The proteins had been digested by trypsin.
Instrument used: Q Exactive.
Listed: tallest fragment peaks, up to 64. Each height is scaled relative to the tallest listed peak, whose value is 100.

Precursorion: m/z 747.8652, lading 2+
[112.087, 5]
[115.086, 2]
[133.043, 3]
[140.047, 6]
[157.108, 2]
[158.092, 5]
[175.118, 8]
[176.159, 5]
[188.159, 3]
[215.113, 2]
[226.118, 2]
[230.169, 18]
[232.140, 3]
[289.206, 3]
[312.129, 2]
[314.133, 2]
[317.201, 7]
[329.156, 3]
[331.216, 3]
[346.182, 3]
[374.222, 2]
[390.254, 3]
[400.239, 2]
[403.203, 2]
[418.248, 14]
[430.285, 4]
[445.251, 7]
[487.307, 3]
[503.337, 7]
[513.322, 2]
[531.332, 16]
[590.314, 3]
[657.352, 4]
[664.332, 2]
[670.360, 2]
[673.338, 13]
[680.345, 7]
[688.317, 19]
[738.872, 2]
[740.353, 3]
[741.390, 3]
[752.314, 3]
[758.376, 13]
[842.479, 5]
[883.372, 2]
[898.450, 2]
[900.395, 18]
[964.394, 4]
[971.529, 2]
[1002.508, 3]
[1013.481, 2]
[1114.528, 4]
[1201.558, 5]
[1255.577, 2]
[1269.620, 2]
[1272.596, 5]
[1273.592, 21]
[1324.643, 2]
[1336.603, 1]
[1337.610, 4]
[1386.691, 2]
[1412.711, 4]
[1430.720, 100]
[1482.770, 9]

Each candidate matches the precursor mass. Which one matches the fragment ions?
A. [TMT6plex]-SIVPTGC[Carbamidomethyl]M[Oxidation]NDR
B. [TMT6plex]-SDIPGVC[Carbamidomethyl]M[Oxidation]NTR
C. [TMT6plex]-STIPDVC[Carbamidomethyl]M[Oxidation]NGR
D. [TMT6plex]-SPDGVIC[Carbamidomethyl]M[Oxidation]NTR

Candidate C.

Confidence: firm
Peak labels:
immonium R-NH3	112.087
immonium C(cam)	133.043
y1-H2O+	157.108
y1-NH3+	158.092
y1+	175.118
y2-NH3+	215.113
intact tag	230.169
y2+	232.140
a1+	289.206
b1+	317.201
y3-NH3+	329.156
y3+	346.182
a2+	390.254
b2-H2O+	400.239
b2+	418.248
a3+	503.337
b3-H2O+	513.322
b3+	531.332
y6-CH4SO+	688.317
y6+	752.314
b6+	842.479
y8-CH4SO+	900.395
y8+	964.394
b7+	1002.508
y9-CH4SO+	1013.481
y10-CH4SO+	1114.528